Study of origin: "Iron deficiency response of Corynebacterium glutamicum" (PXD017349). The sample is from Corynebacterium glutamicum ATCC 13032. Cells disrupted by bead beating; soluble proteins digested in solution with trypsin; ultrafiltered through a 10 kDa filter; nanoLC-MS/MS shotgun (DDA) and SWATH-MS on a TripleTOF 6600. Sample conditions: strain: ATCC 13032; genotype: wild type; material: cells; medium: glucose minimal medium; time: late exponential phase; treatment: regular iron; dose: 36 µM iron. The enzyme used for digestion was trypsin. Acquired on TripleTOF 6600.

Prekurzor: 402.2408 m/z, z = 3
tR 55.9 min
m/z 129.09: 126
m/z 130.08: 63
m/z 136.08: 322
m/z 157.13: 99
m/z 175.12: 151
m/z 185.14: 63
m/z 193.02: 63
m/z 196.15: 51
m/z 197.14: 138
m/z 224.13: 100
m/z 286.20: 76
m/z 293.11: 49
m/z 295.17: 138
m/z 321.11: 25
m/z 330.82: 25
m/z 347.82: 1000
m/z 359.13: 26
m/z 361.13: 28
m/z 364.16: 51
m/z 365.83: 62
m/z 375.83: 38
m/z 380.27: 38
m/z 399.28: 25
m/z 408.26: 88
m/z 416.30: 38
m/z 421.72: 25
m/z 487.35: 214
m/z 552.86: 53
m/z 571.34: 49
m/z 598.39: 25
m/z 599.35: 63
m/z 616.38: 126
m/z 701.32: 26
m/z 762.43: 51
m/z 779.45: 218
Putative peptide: QLALYEALKR [high]
Modifications: none
Precursor error: +2.5 ppm
Cleavages seen: 4 of 9
Protein: Glutamate--tRNA ligase (gltX, Q8NQX9)
Residues the ladder does not order: Q1-L4, E6-A7, L8-K9
Interpreted peaks: y1 = 175.12; y3 = 416.30; y5 = 616.38; y6 = 779.45; y5-NH3 = 599.35; y6-NH3 = 762.43; b3-H2O = 295.17; b4-H2O = 408.26; imm Y = 136.08